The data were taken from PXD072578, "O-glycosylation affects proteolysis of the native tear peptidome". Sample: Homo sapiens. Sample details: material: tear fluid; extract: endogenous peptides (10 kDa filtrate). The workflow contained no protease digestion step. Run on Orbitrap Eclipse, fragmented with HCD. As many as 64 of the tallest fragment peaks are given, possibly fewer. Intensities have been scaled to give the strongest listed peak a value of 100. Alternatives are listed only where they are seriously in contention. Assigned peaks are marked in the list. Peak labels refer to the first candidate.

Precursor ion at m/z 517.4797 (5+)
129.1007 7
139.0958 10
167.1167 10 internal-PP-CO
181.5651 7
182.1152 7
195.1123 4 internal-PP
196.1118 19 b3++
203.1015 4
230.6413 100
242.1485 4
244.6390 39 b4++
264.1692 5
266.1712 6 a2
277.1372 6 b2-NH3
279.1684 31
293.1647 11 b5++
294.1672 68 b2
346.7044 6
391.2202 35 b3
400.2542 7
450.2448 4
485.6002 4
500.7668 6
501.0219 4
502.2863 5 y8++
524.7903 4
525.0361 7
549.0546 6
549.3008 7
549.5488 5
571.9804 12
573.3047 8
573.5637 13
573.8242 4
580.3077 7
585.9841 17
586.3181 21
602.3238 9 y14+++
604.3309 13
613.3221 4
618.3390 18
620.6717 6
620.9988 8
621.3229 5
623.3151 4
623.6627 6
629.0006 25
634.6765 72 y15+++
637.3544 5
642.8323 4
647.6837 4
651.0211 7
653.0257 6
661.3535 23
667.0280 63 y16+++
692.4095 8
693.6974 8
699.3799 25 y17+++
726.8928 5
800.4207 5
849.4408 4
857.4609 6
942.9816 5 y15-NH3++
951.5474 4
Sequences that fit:
  RHPPPPPFQNQQRPPRRGHRQ | 0.90
Mods: none
Precursor mass error: -3.2 ppm
Explained intensity: 43%
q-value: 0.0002
Protein match: Proline-rich protein 4 (PRR4, Q16378)
Protein positions: 81-101
Protein's organism: Homo sapiens